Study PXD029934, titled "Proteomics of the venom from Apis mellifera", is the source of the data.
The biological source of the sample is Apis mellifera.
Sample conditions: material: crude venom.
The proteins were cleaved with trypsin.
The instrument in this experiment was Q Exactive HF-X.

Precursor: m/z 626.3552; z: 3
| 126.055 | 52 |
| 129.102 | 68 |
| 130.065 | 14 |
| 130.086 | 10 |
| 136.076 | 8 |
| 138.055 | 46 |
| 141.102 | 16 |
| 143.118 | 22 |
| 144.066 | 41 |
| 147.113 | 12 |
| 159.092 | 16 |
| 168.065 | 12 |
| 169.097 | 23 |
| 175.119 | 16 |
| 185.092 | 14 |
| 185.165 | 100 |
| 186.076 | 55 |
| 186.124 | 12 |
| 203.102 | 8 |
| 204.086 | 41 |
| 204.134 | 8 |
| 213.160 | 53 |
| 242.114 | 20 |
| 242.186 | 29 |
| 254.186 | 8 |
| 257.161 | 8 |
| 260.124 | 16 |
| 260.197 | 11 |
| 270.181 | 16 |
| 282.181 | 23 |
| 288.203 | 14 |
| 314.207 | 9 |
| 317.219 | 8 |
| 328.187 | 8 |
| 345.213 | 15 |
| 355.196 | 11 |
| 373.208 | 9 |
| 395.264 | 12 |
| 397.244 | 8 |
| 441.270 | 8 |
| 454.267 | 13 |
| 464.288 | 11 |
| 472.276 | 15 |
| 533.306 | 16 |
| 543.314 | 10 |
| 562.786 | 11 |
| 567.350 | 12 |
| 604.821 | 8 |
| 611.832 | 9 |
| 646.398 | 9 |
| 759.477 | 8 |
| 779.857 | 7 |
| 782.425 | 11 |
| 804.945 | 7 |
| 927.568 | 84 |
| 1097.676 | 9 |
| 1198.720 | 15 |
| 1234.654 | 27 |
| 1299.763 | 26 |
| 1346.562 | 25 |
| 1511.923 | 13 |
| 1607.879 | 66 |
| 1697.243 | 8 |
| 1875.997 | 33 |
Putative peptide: VLTTGLPALISWIK + O-linked sugar of composition HexNAc1Hex1 (+365.132 Da) (site open)
Probability correct: 90%
Precursor neutral mass: 1876.044 Da
Peaks accounted for: 129.10 (y1-H2O), 130.09 (y1-NH3), 138.06 (HexNAc fragment oxonium), 141.10 (internal-PA-CO), 144.07 (HexNAc fragment oxonium), 147.11 (y1), 159.09 (W immonium), 168.07 (HexNAc-2H2O oxonium), 169.10 (internal-PA), 185.09 (internal-TT-H2O), 185.17 (a2), 186.08 (HexNAc-H2O oxonium), 203.10 (internal-TT), 204.09 (HexNAc oxonium), 213.16 (b2), 242.11 (internal-TTG-H2O), 242.19 (y2-H2O), 260.12 (internal-TTG), 260.20 (y2), 282.18 (internal-LPA), 314.21 (b3), 373.21 (internal-LTTG), 395.26 (internal-LPAL), 397.24 (b4-H2O), 454.27 (b5-H2O), 464.29 (y8++), 472.28 (b5), 533.31 (y4), 567.35 (b6-H2O), 646.40 (y5), 759.48 (y6), 927.57 (y8), 1097.68 (y10), 1198.72 (y11), 1299.76 (y12), 1511.92 (Y0)